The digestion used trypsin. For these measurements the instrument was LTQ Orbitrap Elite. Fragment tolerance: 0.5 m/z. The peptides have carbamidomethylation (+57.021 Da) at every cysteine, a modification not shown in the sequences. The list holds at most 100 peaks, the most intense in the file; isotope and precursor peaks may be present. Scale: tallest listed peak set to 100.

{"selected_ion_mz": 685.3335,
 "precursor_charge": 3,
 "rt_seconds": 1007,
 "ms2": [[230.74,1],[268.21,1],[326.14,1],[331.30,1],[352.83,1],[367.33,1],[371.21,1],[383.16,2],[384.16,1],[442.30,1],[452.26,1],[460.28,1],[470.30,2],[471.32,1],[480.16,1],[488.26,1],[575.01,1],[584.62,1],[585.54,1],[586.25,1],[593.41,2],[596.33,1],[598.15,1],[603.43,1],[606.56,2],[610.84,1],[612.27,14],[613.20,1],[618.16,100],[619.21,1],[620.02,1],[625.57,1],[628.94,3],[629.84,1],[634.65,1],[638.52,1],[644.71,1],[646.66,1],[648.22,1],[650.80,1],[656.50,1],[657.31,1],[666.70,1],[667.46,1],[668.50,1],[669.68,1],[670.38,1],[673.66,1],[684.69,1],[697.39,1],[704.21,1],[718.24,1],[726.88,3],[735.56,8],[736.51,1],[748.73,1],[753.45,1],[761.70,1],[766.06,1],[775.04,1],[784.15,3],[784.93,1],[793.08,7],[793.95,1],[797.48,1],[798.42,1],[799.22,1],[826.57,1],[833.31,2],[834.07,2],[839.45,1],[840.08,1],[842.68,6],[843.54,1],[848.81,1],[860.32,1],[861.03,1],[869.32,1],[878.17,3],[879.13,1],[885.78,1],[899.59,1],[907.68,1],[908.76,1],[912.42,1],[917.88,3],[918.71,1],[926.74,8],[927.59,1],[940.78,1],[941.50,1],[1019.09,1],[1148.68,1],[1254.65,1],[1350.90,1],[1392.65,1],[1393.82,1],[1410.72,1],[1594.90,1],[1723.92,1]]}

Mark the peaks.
[(618.16, "y16 3+ or b12 2+"), (612.27, "y16-H2O 3+"), (926.74, "y16 2+"), (735.56, "y12 2+"), (793.08, "y13 2+"), (842.68, "y14 2+"), (784.15, "y13-H2O 2+"), (878.17, "y15 2+"), (628.94, "y10 2+"), (593.41, "y9 2+")]

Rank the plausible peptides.
SDPAVDNVAPLRDEDERR, 0.99

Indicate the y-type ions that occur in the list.
y9, y10, y12, y13, y14, y15 and y16.

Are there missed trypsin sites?
Yes: after R12 and R17 (2 in all).

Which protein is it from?
Uncharacterized protein (Tb07.13M20.300, Q57YB5), residues 35 to 52.

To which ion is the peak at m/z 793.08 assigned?
Peak m/z 793.08 -> y13 2+: the last 13 residues (DNVAPLRDEDERR), charge 2+.